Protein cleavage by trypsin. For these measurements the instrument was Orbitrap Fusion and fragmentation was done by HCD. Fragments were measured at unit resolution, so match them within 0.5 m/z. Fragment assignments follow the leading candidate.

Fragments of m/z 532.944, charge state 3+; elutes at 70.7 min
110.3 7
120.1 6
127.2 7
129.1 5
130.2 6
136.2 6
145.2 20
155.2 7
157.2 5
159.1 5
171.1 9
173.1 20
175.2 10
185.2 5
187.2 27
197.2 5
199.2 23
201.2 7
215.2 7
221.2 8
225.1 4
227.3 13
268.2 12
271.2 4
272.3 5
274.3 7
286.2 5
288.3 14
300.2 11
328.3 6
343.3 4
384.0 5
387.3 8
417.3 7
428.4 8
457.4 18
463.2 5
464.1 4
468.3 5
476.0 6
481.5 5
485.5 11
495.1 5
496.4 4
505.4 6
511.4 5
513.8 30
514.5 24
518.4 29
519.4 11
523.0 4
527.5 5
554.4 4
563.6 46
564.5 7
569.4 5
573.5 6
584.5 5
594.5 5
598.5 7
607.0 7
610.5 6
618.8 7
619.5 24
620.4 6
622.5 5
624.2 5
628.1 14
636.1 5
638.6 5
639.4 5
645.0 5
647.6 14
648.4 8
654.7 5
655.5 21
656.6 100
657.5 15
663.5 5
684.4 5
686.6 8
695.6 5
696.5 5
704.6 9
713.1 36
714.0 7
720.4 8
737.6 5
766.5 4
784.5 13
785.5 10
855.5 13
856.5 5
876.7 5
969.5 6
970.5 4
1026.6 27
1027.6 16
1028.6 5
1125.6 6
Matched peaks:
y2: 274.3
y3: 387.3
y4: 518.4
y5: 655.5
y6: 784.5
y7: 855.5
y7++: 428.4
y8: 969.5
y8++: 485.5
y9: 1026.6
y9++: 513.8
y10: 1125.6
y10++: 563.6
y11++: 628.1
y12++: 656.6
y13++: 713.1
b2: 173.1
b3: 286.2
b4: 343.3
y6-H2O: 766.5
b2-H2O: 155.2
b3-H2O: 268.2
a2: 145.2
y4 isotope: 519.4
y7 isotope: 856.5
y8 isotope: 970.5
y9 isotope: 1027.6
Interpretation: ATLGEVGNAEHMLRV
Certainty: 0.99
Competing matches: -
PTMs: none
Backbone bonds with an ion: 12 of 14
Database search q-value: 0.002
Precursor neutral mass: 1595.810 Da
Termini: one end was not made by the enzyme
Stretches of unproven order: A1-T2, R14-V15